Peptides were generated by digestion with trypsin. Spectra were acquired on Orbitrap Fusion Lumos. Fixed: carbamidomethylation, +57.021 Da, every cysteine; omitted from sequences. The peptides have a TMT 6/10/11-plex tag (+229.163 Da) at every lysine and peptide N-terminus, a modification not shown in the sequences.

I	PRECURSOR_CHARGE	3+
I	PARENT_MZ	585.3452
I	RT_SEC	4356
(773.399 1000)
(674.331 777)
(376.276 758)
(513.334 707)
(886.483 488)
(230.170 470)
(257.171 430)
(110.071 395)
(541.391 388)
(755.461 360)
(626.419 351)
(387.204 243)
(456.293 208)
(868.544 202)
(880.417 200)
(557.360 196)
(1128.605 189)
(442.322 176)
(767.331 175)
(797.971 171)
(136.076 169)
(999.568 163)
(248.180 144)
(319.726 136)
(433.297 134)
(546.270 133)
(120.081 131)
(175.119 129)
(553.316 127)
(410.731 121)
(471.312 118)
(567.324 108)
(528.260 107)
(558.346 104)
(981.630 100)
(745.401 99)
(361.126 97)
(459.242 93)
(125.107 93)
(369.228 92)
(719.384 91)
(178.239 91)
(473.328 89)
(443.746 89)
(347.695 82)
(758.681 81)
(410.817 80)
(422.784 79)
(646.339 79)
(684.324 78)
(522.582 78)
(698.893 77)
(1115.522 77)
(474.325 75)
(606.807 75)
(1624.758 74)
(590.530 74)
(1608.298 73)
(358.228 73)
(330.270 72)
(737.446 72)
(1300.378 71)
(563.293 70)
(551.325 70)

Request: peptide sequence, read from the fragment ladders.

In neutral form, the 3+ precursor at m/z 585.3452 has a mass of 1753.014 Da.

Take water plus a proton (19.018) as the start and read the y series from the C-terminus:
y1 376.276: +357.258 = K(+229.16)
y2 513.334: +137.058 = H
y3 626.419: +113.085 = L/I
y4 755.461: +129.042 = E
y5 868.544: +113.083 = L/I
y6 981.630: +113.086 = L/I
Difference between MH+ and the last y ion: 772.39 = a gap, not read here

Here is the b series, read from the N-terminus and starting from a proton (1.007):
b2 459.242: +458.235 = a mass that would fit D + N, after taking off the terminal +229.16
b3 546.270: +87.028 = S
b4 674.331: +128.061 = Q
b5 773.399: +99.068 = V
b6 886.483: +113.084 = L/I
b7 999.568: +113.085 = L/I
b8 1128.605: +129.037 = E
Spacing between the final b ion and MH+ minus water: 607.41 = a gap, not read here

Together the steps give <gap 458.235>SQVLLELHK, with each open stretch written as its mass. L stands for leucine or isoleucine, which have the same mass.

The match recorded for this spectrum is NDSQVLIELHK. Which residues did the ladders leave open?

458.235: (tmt)-ND, 458.233 by calculation
Peptide mass: 1753.014 Da (calculated).

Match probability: 99%
Marked peaks: y1 (376.276), y2 (513.334), y2++ (257.171), y3 (626.419), y4 (755.461), y5 (868.544), y6 (981.630), b2 (459.242), b3 (546.270), b4 (674.331), b5 (773.399), b6 (886.483), b7 (999.568), b8 (1128.605), y4-H2O (737.446), y4-H2O++ (369.228), b3-H2O (528.260), a4 (646.339), a5 (745.401), immonium H (110.071), whole tag (230.170)